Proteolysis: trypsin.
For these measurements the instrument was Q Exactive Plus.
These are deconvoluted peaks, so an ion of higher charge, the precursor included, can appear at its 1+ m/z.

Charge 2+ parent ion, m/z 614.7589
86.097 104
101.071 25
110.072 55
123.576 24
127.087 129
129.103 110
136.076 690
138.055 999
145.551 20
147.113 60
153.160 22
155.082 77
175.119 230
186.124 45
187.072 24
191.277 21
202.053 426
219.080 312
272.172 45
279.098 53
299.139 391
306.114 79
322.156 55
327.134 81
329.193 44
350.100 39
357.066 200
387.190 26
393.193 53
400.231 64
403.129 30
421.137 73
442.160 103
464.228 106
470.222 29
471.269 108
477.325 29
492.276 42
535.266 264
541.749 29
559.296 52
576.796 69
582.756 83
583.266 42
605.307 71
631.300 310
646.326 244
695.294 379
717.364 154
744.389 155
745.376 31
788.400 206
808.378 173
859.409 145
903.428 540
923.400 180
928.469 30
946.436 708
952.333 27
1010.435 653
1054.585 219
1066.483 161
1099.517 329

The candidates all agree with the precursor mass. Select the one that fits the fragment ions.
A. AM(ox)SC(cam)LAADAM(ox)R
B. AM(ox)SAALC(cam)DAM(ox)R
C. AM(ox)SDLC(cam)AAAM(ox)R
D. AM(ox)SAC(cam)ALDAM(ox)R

Candidate C. Counting the matched b and y ions gives 7 for A, 7 for B, 12 for C and 7 for D.

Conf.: 0.99
Peak labels: 86.10 [L/I immonium] | 155.08 [b2-CH4SO] | 175.12 [y1] | 219.08 [b2] | 306.11 [b3] | 322.16 [y2] | 329.19 [y3-CH4SO] | 350.10 [M(ox)SD internal] | 393.19 [y3] | 400.23 [y4-CH4SO] | 403.13 [b4-H2O] | 421.14 [b4] | 464.23 [y4] | 470.22 [b5-CH4SO] | 471.27 [y5-CH4SO] | 535.27 [y5] | 582.76 [precursor-CH4SO(2+)] | 631.30 [y6-CH4SO] | 695.29 [y6] | 808.38 [y7] | 859.41 [y8-CH4SO] | 923.40 [y8] | 946.44 [y9-CH4SO] | 1010.44 [y9]